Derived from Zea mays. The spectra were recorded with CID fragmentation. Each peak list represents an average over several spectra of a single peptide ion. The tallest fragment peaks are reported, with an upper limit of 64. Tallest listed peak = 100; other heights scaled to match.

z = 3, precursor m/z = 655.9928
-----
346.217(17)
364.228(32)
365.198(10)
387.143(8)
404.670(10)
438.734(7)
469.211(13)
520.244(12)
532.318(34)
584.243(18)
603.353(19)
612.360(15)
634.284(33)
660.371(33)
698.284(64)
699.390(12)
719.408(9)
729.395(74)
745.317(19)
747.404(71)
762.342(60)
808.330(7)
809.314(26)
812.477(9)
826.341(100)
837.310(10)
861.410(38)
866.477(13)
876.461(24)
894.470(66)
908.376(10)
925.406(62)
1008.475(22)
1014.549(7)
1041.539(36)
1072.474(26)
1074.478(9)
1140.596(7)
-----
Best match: HLLPAAGSFFVQNDM[+15.9949]FR, probability 99%
Modified residues: oxidation on M15
Formula: C90H132N24O24S
Calculated monoisotopic mass: 1964.9567 Da
Intensity explained: 91%
Residues whose order the peaks leave open: H1-L3, P4-A5, M15-R17
Fragment annotation: 469.21 (y3), 584.24 (y4), 698.28 (y5), 826.34 (y6), 925.41 (y7), 1072.47 (y8), 364.23 (b3), 532.32 (b5), 603.35 (b6), 660.37 (b7), 747.40 (b8), 894.47 (b9), 1041.54 (b10), 1140.60 (b11), 520.24 (y4-64), 634.28 (y5-64), 762.34 (y6-64), 808.33 (y6-18), 809.31 (y6-17), 404.67 (y6-18^2), 861.41 (y7-64), 908.38 (y7-17), 1008.48 (y8-64), 346.22 (b3-18), 729.40 (b8-18), 365.20 (b8-18^2), 876.46 (b9-18), 438.73 (b9-18^2), 719.41 (a8), 866.48 (a9)